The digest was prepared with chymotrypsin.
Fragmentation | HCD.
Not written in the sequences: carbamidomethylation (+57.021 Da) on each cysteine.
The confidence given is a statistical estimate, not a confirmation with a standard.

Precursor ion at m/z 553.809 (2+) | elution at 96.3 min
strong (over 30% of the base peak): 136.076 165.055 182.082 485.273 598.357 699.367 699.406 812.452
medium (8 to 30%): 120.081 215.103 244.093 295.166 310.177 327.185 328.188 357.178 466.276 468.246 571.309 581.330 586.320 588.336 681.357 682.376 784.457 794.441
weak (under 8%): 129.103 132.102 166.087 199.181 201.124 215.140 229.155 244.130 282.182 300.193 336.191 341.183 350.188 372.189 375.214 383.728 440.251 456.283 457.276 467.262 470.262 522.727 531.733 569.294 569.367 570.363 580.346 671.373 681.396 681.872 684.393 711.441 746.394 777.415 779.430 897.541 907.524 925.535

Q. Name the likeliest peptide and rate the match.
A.
#1 (+42.01)-ATLKDQLIY [0.99]

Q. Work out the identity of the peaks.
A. 136.076 (immonium Y); 182.082 (y1+); 215.103 (b2+); 215.140 (int. TL); 244.093 (int. DQ); 244.130 (int. KD); 295.166 (y2+); 300.193 (a3+); 310.177 (b3-H2O+); 328.188 (b3+); 341.183 (b6-H2O++); 350.188 (b6++); 357.178 (int. DQL); 372.189 (int. KDQ); 456.283 (b4+); 470.262 (int. DQLI); 485.273 (int. LKDQ); 571.309 (b5+); 671.373 (a6+); 681.357 (b6-H2O+); 699.367 (b6+); 779.430 (y6+); 784.457 (a7+); 794.441 (b7-H2O+); 812.452 (b7+); 897.541 (a8+); 907.524 (b8-H2O+); 925.535 (b8+)